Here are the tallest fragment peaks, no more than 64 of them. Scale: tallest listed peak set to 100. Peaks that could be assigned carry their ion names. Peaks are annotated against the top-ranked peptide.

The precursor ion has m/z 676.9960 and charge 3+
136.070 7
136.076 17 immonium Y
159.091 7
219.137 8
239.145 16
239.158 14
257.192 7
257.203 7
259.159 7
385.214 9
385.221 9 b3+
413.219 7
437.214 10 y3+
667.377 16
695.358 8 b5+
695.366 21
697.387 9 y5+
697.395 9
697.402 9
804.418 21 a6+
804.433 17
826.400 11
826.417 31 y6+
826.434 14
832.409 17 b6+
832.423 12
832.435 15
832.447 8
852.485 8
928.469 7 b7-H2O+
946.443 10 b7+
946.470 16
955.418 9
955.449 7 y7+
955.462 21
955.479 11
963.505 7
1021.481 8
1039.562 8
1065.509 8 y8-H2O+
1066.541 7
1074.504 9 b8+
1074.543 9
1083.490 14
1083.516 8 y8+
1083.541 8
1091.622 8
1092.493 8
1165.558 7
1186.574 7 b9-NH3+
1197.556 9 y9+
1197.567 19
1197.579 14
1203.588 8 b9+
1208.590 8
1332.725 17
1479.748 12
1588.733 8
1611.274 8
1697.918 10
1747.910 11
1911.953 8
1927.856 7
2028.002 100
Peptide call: LDRYFHNQEEFLRFD - 99%
Mods: none; Formula: C93H129N25O27; Calculated monoisotopic mass: 2027.9490 Da; Precursor mass error: +8.5 ppm; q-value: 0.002; Protein: HLA class II histocompatibility antigen, DR beta 3 chain (HLA-DRB3, P79483); Measured neutral mass: 2027.966 Da; Residues whose order the peaks leave open: L1-R3, Y4-F5, F11-L12, R13-D15

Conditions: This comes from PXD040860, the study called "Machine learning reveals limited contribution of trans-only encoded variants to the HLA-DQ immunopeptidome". Sample organism: Homo sapiens. Sample conditions: run type: fraction series; strain: IHW09023; material: HLA-homozygous B lymphoblastoid cells; medium: RPMI with 15% fetal bovine serum and sodium pyruvate; extract: HLA-DQ-bound peptides (SPVL3 antibody affinity eluate); fraction: RP-HPLC fraction 23. Digestion enzyme: none used. The instrument was TripleTOF 5600.